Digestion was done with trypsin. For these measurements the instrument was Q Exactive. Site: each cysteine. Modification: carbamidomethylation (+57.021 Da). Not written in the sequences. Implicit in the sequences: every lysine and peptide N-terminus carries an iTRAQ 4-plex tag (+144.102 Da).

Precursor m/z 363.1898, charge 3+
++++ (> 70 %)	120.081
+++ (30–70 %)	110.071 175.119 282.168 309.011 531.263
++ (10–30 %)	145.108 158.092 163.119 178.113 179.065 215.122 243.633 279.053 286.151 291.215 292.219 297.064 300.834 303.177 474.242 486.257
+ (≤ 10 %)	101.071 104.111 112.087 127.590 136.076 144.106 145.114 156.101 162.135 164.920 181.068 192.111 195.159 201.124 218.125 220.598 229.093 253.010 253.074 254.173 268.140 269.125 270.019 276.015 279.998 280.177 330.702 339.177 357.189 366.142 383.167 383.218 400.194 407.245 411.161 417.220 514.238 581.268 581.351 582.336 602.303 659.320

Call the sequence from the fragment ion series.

Charge 3+ and m/z 363.1898 put the neutral mass of the precursor at 1086.548 Da.

Take water plus a proton (19.018) as the start and read the y series from the C-terminus:
y1 175.119: +156.101 = R
y2 303.177: +128.058 = Q
y3 417.220: +114.043 = N
y4 474.242: +57.022 = G
y5 531.263: +57.021 = G
y6 602.303: +71.040 = A
y7 659.320: +57.017 = G
From the last y ion to the whole peptide (MH+): 428.23 = a mass that would fit F + H, after taking off the terminal +144.10

b ions in order from the N-terminus, measured from a proton (1.007):
b1 282.168: +281.161 = H with the terminal +144.10
b3 486.257: +204.089 = a mass that would fit F + G

Joining the ladders at b 282.168 and y 659.320: 147.07 = F

The matched sequence, HFGAGGNQR, has a theoretical mass of 1086.544 Da.

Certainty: 0.99
Explained peaks: Imm-F (120.081), Imm-H (110.071), y1 (175.119), b1 (282.168), y5 (531.263), whole tag (145.108), y2-NH3 (286.151), y1-NH3 (158.092), b3²⁺ (243.633), y4 (474.242), y2 (303.177), b2²⁺ (215.122), b3 (486.257), Imm-R-NH3 (112.087), y3 (417.220), a1 (254.173), y7 (659.320), Imm-Q (101.071), y3-NH3 (400.194), y5-NH3 (514.238), internal GGN (229.093), y6 (602.303), prec-H2O³⁺ (357.189)